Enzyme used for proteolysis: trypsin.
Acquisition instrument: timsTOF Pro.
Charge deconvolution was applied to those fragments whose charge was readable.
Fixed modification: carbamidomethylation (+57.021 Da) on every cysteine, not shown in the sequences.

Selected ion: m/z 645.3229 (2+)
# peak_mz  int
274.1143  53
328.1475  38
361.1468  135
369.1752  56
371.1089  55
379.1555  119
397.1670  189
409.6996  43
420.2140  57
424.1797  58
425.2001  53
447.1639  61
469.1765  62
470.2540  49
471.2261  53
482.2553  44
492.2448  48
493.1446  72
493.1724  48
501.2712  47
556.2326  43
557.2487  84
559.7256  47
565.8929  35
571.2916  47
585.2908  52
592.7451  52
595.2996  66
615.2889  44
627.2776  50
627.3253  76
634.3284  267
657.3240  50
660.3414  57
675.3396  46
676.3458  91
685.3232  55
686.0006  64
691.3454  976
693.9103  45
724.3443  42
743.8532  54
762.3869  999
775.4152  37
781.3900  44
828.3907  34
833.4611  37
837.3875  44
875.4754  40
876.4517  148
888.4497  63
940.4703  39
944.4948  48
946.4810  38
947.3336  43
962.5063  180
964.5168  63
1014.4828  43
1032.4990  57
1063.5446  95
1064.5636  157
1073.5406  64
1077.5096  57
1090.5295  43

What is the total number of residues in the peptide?
A total of 12 residues.

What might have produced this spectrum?
* EPTSLAGPSQFR (prob. 99%)

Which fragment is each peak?
328.1475 b3+, 397.1670 b4-H2O+, 634.3284 y5+, 691.3454 y6+, 762.3869 y7+, 875.4754 y8+, 944.4948 y9-H2O+, 962.5063 y9+, 1063.5446 y10+

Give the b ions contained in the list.
b3.

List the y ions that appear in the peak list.
y5, y6, y7, y8, y9 and y10.

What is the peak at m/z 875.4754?
The peak at m/z 875.4754 belongs to y8+, i.e. the last 8 residues (LAGPSQFR), charge 1+.

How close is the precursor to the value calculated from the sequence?
By calculation the m/z is 645.3279, which means an error of -7.7 ppm.